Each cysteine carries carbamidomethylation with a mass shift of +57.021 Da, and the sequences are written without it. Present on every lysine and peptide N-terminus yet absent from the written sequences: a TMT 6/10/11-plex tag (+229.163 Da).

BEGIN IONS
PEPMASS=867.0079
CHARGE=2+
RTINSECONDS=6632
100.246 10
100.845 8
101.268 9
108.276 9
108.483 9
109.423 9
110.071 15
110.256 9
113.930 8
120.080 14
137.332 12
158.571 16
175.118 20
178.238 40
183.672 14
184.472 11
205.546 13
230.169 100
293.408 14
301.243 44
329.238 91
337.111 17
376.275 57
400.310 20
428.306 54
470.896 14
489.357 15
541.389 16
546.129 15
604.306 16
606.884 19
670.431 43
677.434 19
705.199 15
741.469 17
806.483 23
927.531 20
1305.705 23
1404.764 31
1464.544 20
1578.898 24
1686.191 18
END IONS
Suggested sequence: VVLEAADESTLK
Assignment confidence: confident
Chemical formula: C71[13C]8H135N15[15N]2O25
Precursor error: -0.7 ppm
Share of listed intensity explained: 59%
Cleavages seen: 9 of 11
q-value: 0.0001
Species: Felis catus
Order taken from the database: A6-D7, S9-T10
Annotation:
y1	376.275
y2	489.357
y4	677.434
y5	806.483
y10	1305.705
y11	1404.764
b1	329.238
b2	428.306
b3	541.389
b4	670.431
b5	741.469
b7	927.531
a1	301.243
a2	400.310
tag ion	230.169

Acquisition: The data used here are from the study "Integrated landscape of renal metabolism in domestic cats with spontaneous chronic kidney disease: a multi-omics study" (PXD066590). The sample under study is from Felis catus. Experimental condition: material: kidney cortex. enzyme=trypsin. Which instrument? Orbitrap Fusion Lumos.